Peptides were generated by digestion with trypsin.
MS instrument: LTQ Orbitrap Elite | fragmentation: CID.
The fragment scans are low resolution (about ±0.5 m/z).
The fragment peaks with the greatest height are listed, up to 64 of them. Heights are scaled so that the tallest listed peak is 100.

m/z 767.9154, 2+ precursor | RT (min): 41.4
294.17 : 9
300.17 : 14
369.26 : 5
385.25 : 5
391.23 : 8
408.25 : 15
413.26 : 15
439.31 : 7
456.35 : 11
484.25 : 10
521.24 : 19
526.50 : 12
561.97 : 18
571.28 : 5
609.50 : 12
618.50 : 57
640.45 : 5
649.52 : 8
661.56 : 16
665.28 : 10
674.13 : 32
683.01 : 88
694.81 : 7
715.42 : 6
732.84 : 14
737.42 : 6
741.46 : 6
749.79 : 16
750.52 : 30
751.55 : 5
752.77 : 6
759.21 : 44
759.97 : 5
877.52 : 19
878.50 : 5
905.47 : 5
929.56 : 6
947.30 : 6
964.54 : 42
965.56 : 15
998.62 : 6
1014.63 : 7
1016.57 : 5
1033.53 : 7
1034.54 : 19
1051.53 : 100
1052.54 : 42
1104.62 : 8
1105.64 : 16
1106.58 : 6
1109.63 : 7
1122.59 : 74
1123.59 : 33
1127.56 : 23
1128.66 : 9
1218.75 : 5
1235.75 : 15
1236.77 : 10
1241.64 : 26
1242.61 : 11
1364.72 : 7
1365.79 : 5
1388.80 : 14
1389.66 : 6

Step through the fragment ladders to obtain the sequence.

The precursor sits at m/z 767.9154 with charge 2+, so the neutral mass is 1533.816 Da.

The y-ion series, read from the C-terminus, with a start of 19.018 (water plus a proton):
y2 294.17: +275.15 = maybe F + K/Q, or K/Q + M(+15.99); order not shown
y3 408.25: +114.08 = N
y4 521.24: +112.99 = L/I
y5 649.52: +128.28 = K/Q
y7 877.52: +228.00 = maybe D + L/I, or E + V, or M + P, or N + N; order not shown
y8 964.54: +87.02 = S
y9 1051.53: +86.99 = S
y10 1122.59: +71.06 = A
y11 1235.75: +113.16 = L/I
y12 1364.72: +128.97 = E
Intact peptide (MH+) less the final y ion: 170.10 = maybe A + V, or G + L/I; order not shown

From a start of one proton (1.007), the b ions read from the N-terminal end:
b? 300.17: +299.16 = maybe L/I + W; order not shown
b? 413.26: +113.09 = L/I
b? 484.25: +70.99 = A
b? 571.28: +87.03 = S
b? 1014.63: +443.35 = a gap, not read here
b? 1127.56: +112.93 = L/I
b? 1241.64: +114.08 = N
b? 1388.80: +147.16 = F
Between the last b ion and the whole peptide (MH+ - H2O): 128.01 = K/Q

Reading, N- to C-terminus: {170.10}ELASS{228.00}(K/Q)LNF(K/Q) (unresolved stretches are given as masses). L stands for leucine or isoleucine, which have the same mass.

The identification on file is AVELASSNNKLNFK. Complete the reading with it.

170.10 = AV (calculated 170.106)
228.00 = NN (calculated 228.086)
Peptide mass: 1533.815 Da (calculated).

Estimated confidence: very strong, 99%
Explained peaks:
y2: 294.17
b3: 300.17
a4: 385.25
y3-NH3: 391.23
y3: 408.25
b4: 413.26
y7(2+): 439.31
a5: 456.35
b5: 484.25
y4: 521.24
y9(2+): 526.50
y10(2+): 561.97
b6: 571.28
y11-H2O(2+): 609.50
y11(2+): 618.50
b7-H2O: 640.45
y5: 649.52
y12(2+): 683.01
prec-H2O(2+): 759.21
y7: 877.52
y7 13C: 878.50
y8: 964.54
y8 13C: 965.56
b10: 1014.63
y9-H2O: 1033.53
y9-NH3: 1034.54
y9: 1051.53
y9 13C: 1052.54
y10-H2O: 1104.62
y10-NH3: 1105.64
y10-NH3 13C: 1106.58
b11-H2O: 1109.63
y10: 1122.59
y10 13C: 1123.59
b11: 1127.56
b11 13C: 1128.66
y11-NH3: 1218.75
y11: 1235.75
y11 13C: 1236.77
b12: 1241.64
b12 13C: 1242.61
y12: 1364.72
y12 13C: 1365.79
b13: 1388.80
b13 13C: 1389.66